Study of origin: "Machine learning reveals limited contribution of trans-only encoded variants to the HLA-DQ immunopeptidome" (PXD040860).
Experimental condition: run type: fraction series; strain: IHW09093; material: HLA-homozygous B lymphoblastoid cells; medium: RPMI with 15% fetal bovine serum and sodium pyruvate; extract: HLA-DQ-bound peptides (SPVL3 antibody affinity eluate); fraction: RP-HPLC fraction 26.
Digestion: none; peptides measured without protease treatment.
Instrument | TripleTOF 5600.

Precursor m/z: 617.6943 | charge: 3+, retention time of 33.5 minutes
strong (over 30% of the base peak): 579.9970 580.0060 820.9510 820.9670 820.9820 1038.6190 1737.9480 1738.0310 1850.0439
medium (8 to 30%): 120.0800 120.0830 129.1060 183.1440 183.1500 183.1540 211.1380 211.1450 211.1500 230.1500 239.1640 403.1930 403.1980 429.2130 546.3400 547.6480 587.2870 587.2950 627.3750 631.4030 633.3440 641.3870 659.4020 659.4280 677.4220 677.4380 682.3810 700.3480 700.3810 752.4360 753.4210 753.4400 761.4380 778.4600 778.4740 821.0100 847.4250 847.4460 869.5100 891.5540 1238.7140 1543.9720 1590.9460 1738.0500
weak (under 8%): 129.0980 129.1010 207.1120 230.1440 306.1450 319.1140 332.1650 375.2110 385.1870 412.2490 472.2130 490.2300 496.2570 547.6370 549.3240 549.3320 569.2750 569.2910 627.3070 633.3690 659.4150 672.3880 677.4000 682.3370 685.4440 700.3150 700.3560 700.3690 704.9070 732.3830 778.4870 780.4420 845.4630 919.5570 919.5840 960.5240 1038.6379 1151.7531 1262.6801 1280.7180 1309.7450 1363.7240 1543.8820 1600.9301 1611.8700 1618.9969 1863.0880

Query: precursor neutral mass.
1850.061 Da, from (m/z − 1.00728) × 3.

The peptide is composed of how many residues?
17 residues.

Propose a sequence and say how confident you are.
IPPSFASIFLTKSTKLT
Match probability: 0.99

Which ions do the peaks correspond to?
120.0800 imm(F); 183.1500 a2; 211.1450 b2; 306.1450 SFA internal; 403.1980 PSFA internal; 429.2130 PPSF internal; 490.2300 PSFAS internal; 547.6480 y15+++; 549.3240 y5; 579.9970 y16+++; 587.2870 PPSFAS internal; 659.4150 y6-H2O; 677.4220 y6; 700.3690 b7; 761.4380 y7-NH3; 778.4600 y7; 820.9670 y15++; 869.5100 y16++; 891.5540 y8; 960.5240 b9; 1038.6190 y9; 1543.8820 y14; 1600.9301 b15-H2O